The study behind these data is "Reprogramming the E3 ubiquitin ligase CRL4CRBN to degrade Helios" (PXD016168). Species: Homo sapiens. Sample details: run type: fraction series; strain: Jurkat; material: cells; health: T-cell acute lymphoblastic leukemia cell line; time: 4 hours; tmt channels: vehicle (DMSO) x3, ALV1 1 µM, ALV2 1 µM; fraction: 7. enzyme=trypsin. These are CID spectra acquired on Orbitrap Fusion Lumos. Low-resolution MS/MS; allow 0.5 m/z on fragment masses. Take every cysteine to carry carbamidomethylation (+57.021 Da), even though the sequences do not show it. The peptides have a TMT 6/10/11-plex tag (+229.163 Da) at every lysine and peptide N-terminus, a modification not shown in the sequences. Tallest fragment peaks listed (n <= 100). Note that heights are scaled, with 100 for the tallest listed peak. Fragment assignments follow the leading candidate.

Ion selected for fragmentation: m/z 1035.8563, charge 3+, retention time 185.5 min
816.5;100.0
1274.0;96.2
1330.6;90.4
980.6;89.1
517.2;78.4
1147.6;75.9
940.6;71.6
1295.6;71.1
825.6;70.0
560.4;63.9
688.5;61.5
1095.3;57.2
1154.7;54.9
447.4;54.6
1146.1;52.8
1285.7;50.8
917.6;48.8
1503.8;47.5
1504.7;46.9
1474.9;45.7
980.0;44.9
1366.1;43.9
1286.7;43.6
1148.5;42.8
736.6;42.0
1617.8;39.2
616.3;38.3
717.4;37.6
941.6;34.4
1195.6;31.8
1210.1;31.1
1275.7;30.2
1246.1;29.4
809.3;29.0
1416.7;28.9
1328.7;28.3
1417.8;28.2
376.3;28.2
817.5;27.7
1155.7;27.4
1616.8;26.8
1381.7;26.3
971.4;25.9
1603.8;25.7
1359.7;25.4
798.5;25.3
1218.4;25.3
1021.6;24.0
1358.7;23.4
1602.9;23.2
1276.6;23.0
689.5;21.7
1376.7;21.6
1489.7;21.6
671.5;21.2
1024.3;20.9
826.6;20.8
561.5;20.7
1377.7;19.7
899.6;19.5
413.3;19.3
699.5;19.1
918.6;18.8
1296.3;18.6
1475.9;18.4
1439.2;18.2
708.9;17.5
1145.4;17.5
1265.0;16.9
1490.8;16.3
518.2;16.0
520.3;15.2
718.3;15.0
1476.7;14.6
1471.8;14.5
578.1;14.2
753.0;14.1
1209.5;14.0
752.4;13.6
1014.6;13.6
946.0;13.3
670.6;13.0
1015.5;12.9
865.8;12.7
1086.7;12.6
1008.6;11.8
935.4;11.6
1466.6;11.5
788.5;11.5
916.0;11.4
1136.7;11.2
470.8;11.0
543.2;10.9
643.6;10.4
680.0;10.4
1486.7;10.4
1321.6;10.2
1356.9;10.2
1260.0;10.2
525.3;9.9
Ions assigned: 376.3 y1, 447.4 y2, 560.4 y3, 688.5 y4, 825.6 y5, 413.3 y5++, 940.6 y6, 470.8 y6++, 520.3 y7++, 1154.7 y8, 1285.7 y9, 643.6 y9++, 1416.7 y10, 708.9 y10++, 1503.8 y11, 1616.8 y12, 865.8 y13++, 916.0 y14++, 980.0 y16++, 1095.3 y18++, 1295.6 y22++, 517.2 b3, 616.3 b4, 717.4 b5, 816.5 b6, 917.6 b7, 1147.6 b9, 1275.7 b11, 1376.7 b12, 1489.7 b13, 1602.9 b14, 1274.0 b22++, 1330.6 b23++, 1366.1 b24++, 671.5 y4-NH3, 798.5 b6-H2O, 899.6 b7-H2O, 1014.6 b8-H2O, 1358.7 b12-H2O, 680.0 b12-H2O++, 1471.8 b13-H2O, 736.6 b13-H2O++, 788.5 a6, 1136.7 y8-H2O or y19-H2O++, 518.2 b3 13C, 561.5 y3 13C, 689.5 y4 13C, 718.3 b5 13C, 817.5 b6 13C, 826.6 y5 13C, 918.6 b7 13C, 941.6 y6 13C, 1148.5 b9 13C, 1155.7 y8 13C, 1276.6 b11 13C, 1286.7 y9 13C, 1377.7 b12 13C, 1417.8 y10 13C, 1490.8 b13 13C, 1504.7 y11 13C, 1603.8 b14 13C
Interpretation: DGDVTVTN[Deamidated]DGATILSMMDVDHQIAK [95%]
PTMs: deamidation on N8; Monoisotopic mass: 3104.5412 Da; Share of listed intensity explained: 72%; Cleavages seen: 20 of 24; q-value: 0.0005; Source protein: T-complex protein 1 subunit epsilon (CCT5, P48643)